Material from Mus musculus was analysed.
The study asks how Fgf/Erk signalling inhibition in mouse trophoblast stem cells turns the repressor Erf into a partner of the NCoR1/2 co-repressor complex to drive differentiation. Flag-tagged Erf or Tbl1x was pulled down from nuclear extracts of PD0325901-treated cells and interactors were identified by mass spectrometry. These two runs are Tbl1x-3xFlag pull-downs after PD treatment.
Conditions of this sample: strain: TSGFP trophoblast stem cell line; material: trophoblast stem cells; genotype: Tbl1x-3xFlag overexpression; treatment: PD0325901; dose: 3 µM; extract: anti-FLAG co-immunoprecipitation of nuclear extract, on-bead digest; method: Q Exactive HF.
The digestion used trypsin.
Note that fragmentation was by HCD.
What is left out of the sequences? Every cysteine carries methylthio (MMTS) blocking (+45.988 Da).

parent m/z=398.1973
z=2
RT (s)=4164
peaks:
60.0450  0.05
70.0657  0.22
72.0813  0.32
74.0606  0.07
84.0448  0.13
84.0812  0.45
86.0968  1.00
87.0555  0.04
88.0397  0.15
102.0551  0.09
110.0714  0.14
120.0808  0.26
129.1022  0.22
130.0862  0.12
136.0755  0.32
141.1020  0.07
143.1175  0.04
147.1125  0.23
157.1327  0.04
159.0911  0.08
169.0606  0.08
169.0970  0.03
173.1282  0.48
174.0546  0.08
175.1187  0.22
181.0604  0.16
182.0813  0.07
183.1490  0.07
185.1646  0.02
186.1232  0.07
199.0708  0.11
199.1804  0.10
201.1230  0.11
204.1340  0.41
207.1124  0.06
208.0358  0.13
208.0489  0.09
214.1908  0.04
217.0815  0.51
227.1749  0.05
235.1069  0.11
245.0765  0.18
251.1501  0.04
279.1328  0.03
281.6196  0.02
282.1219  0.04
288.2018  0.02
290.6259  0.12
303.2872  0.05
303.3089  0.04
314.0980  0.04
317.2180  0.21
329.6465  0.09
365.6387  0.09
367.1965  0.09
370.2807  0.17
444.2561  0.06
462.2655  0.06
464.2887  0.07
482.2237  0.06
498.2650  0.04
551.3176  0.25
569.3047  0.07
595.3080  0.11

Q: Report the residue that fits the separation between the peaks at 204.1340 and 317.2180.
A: The two peaks differ by 113.0840; this matches leucine or isoleucine (L/I), residue mass 113.0841.

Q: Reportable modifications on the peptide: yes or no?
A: No, nothing to report.

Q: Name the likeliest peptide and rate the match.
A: {"DESFLGK": "high, 98%"}

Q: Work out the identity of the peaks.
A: 147.1125 y1 +K, 204.1340 y2 +G, 317.2180 y3 +L, 464.2887 y4 +F, 551.3176 y5 +S, 245.0765 b2 +DE, 129.1022 y1-H2O, 130.0862 y1-NH3, 186.1232 y2-H2O, 314.0980 b3-H2O, 88.0397 a1, 217.0815 a2, 60.0450 imm. S, 84.0448 imm. E-H2O, 84.0812 imm. K-NH3, 86.0968 imm. L/I, 102.0551 imm. E, 120.0808 imm. F

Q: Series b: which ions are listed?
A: b2.

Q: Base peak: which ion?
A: The ion imm. L/I accounts for m/z 86.0968: the immonium ion of leucine or isoleucine.

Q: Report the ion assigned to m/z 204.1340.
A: The ion at m/z 204.1340 is y2, corresponding to the last 2 residues (GK), charge 1+.

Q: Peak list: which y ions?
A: y1, y2, y3, y4 and y5.